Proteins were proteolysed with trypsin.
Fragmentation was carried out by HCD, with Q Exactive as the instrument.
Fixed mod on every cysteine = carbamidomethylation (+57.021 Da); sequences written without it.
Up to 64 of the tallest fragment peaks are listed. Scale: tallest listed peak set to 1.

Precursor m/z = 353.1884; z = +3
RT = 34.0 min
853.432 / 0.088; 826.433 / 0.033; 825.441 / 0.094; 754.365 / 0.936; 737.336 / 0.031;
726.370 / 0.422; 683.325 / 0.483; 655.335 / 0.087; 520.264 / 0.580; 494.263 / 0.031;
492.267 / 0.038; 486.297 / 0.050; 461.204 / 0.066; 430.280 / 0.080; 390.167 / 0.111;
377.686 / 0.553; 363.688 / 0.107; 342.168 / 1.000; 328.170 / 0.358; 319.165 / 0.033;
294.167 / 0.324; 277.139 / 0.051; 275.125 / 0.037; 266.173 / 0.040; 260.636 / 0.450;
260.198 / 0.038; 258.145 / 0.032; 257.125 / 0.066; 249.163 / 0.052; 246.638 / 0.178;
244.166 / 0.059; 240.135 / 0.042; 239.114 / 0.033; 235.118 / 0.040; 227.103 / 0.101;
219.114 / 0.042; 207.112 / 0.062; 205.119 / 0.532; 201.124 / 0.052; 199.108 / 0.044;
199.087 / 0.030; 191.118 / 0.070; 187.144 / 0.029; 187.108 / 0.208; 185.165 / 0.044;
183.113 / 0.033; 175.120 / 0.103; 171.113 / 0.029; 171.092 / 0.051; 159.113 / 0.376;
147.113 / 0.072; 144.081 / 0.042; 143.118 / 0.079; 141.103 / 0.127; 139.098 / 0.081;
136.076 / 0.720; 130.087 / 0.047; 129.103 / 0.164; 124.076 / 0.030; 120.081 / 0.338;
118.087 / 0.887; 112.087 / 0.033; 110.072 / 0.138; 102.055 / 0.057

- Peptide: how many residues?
  The peptide has 9 residues.

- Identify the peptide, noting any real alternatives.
  RHPEYAVSV 99%

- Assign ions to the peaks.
  102.055 [immonium E] | 110.072 [immonium H] | 112.087 [immonium R-NH3] | 118.087 [y1] | 136.076 [immonium Y] | 143.118 [int AV-CO] | 171.113 [int AV] | 187.108 [y2-H2O] | 199.108 [int PE-CO] | 205.119 [y2] | 227.103 [int PE] | 235.118 [int HP] | 240.135 [int AVS-H2O] | 258.145 [int AVS] | 260.636 [b4^2] | 266.173 [a2] | 277.139 [b2-NH3] | 294.167 [b2] | 342.168 [b5^2] | 377.686 [b6^2] | 390.167 [int PEY] | 461.204 [int PEYA] | 492.267 [a4] | 520.264 [b4] | 655.335 [a5] | 683.325 [b5] | 726.370 [a6] | 737.336 [b6-NH3] | 754.365 [b6] | 825.441 [a7] | 853.432 [b7]

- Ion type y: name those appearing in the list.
  y1 and y2.